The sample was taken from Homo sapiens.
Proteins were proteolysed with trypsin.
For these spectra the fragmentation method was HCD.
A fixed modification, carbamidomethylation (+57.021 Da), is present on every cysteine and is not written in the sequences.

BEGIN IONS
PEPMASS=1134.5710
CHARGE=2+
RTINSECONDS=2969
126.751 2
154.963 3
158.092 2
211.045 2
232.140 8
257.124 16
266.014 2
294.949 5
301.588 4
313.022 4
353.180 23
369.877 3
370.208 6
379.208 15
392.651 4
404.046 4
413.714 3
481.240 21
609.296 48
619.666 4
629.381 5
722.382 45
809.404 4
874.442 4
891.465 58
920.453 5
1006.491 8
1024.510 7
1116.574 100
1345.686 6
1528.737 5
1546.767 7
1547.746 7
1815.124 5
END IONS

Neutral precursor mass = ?
Evaluating 2 × (m/z − 1.00728) gives 2267.127 Da.

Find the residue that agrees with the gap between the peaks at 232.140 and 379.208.
A difference of 147.068 is observed; it matches phenylalanine (F), residue mass 147.068.

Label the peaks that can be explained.
y2 +GR: 232.140
y3 +F: 379.208
y8: 891.465
y10 +PQ: 1116.574
y12 +TQ: 1345.686
y14 +SN: 1546.767
b3 +(-17.03)-QLQ: 353.180
b4 +Q: 481.240
b5 +Q: 609.296
b6 +L: 722.382
b7 +S: 809.404
b9 +NT: 1024.510
y1-NH3: 158.092
y8-NH3: 874.442
y14-H2O: 1528.737
b9-H2O: 1006.491
int(QQ): 257.124
int(LQQ): 370.208

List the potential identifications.
(-17.03)-QLQQQLSNTQPQPSTNIFGR - 99%